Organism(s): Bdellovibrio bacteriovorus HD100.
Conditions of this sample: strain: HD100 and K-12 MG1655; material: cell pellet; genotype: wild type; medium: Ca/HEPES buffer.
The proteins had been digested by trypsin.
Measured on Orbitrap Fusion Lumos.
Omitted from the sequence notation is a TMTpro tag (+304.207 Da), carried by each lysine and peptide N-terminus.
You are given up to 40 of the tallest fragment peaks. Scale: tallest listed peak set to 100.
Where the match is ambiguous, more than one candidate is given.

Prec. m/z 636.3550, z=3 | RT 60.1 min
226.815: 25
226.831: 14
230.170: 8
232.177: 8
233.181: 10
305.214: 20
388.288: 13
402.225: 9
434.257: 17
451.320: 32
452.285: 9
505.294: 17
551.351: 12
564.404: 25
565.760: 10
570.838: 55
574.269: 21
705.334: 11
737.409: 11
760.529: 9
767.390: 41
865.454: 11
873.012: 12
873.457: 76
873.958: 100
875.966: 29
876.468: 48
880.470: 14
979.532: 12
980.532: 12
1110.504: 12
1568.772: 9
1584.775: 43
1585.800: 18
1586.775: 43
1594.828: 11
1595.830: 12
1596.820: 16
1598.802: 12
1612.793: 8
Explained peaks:
  570.838 y6++
  737.409 y9++ +AFD
  434.257 b1 +E
  505.294 b2 +A
  767.390 b4 +FD
  880.470 b5 +L
  305.214 whole tag
Rank 1: EAFDLYKQER [0.90]
Modifications: only the fixed ones
Backbone bonds with an ion: 4 of 9
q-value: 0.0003
Protein match: Inorganic pyrophosphatase (ppa, A0A1Z3NBQ6)